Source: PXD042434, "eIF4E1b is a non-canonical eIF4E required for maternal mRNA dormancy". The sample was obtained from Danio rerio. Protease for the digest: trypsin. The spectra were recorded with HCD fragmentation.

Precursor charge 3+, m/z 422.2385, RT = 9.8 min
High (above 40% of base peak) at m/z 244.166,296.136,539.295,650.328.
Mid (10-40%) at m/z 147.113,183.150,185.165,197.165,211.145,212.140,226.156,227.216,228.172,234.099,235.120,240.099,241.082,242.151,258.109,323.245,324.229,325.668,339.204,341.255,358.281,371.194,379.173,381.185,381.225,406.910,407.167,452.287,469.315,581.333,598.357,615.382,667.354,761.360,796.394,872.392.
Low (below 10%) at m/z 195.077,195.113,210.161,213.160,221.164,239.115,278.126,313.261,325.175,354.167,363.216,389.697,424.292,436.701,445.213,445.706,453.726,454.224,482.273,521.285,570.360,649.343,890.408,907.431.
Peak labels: 147.11 y(1) +K | 244.17 y(2) +P | 381.23 y(3) +H | 482.27 y(4) +T | 539.30 y(5) +G | 667.35 y(6) +Q | 796.39 y(7) +E | 228.17 b(2) +KV | 341.26 b(3) +L | 469.32 b(4) +Q | 598.36 b(5) +E | 363.22 y(3)-H2O | 521.29 y(5)-H2O | 649.34 y(6)-H2O | 650.33 y(6)-NH3 | 325.18 y(6)-H2O++ | 325.67 y(6)-NH3++ | 389.70 y(7)-H2O++ | 907.43 y(8)-NH3 | 453.73 y(8)-H2O++ | 210.16 b(2)-H2O | 211.15 b(2)-NH3 | 323.25 b(3)-H2O | 324.23 b(3)-NH3 | 452.29 b(4)-NH3 | 226.16 b(4)-H2O++ | 581.33 b(5)-NH3 | 313.26 a(3) | 570.36 a(5) | 185.17 internal VL-CO | 213.16 internal VL | 235.12 internal HP | 239.12 internal TH | 240.10 internal QE-H2O | 242.15 internal LQ | 258.11 internal QE | 278.13 internal GTH-H2O | 296.14 internal GTH | 371.19 internal LQE
Top candidate: KVLQEQGTHPK
Estimated probability: 0.99
Mods: none
Chemical formula: C55H93N17O17
Theoretical neutral mass: 1263.6935 Da
Bond coverage: 9 of 10
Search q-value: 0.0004
Source protein: Myosin-9 isoform X1 (myh9b, A0AC58J082)
Position in protein: 550-560
Observed mass: 1263.694 Da
Order not fixed by the main ion series: K1-V2